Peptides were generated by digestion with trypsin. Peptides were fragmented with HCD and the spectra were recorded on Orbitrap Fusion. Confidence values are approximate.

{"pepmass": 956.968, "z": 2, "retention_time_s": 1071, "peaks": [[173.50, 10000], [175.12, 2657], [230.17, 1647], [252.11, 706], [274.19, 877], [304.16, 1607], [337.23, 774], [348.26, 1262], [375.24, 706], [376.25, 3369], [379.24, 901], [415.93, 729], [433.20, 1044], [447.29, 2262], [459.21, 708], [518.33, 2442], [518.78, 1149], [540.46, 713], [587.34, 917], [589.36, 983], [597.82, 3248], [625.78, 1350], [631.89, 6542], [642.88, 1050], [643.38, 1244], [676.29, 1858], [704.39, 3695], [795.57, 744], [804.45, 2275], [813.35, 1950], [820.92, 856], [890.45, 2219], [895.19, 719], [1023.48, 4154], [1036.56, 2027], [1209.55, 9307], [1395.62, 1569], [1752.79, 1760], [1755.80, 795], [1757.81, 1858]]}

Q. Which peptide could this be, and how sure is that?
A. [TMTpro]-AAAADGEPLHNEEER - secure, 99%

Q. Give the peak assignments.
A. y1 at 175.12 | internal HN at 252.11 | y2 at 304.16 | a1 at 348.26 | b1 at 376.25 | y3 at 433.20 | b2 at 447.29 | b3 at 518.33 | b4 at 589.36 | y5 at 676.29 | b5 at 704.39 | y6 at 813.35 | b7 at 890.45 | y8 at 1023.48 | y10 at 1209.55 | y12 at 1395.62

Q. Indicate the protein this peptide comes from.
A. DDRGK domain-containing protein 1 (Ddrgk1, D3ZAS9), residues 52 to 66.

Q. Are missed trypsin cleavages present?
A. None.

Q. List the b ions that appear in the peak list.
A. b1, b2, b3, b4, b5 and b7.

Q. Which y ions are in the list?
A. y1, y2, y3, y5, y6, y8, y10 and y12.